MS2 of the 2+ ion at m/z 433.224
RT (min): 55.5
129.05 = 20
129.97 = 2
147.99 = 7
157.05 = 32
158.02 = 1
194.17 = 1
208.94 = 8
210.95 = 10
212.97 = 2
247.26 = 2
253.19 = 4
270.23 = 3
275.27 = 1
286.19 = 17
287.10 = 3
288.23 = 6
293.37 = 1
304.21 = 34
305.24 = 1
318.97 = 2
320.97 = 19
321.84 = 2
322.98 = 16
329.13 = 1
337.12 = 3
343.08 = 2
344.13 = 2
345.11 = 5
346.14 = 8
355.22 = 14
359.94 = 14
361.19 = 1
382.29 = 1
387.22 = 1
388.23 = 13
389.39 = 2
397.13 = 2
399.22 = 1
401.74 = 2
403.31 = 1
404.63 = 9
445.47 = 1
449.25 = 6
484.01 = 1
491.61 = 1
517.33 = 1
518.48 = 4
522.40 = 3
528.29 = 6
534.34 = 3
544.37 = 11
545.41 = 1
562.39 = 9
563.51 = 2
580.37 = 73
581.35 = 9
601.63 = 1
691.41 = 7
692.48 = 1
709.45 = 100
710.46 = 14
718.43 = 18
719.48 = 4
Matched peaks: 147.99: y1 | 304.21: y2 | 580.37: y4 | 709.45: y5 | 355.22: y5++ | 157.05: b2 | 286.19: b3 | 449.25: b4 | 562.39: b5 | 718.43: b6 | 359.94: b6++ | 691.41: y5-H2O | 544.37: b5-H2O | 129.05: a2 | 534.34: a5 | 545.41: b5-H2O M+1 | 563.51: b5 M+1 | 581.35: y4 M+1 | 692.48: y5-H2O M+1 | 710.46: y5 M+1 | 719.48: b6 M+1
Proposed peptide: GVEYLRE 99%
Modifications: none; Explained intensity: 72%; Measured neutral mass: 864.433 Da; Residues whose order the peaks leave open: G1-V2

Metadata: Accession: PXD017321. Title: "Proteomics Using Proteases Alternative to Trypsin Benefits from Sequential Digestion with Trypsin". Source species: Schizosaccharomyces pombe OY26. The study compares proteases alternative to trypsin (elastase, AspN, GluC, chymotrypsin, proteinase K), alone or in sequential digestion with trypsin, for protein identification and sequence coverage in fission yeast whole cell lysates. The runs deposited here are replicate digests of one lysate with AspN or GluC. Experimental condition: strain: oy26; material: whole cell lysate; extract: in-gel digest with GluC. The peptides result from digestion with Glu-C. Spectra were recorded on LTQ Orbitrap Elite using CID fragmentation. Fragment masses are of low resolution, good to about 0.5 m/z.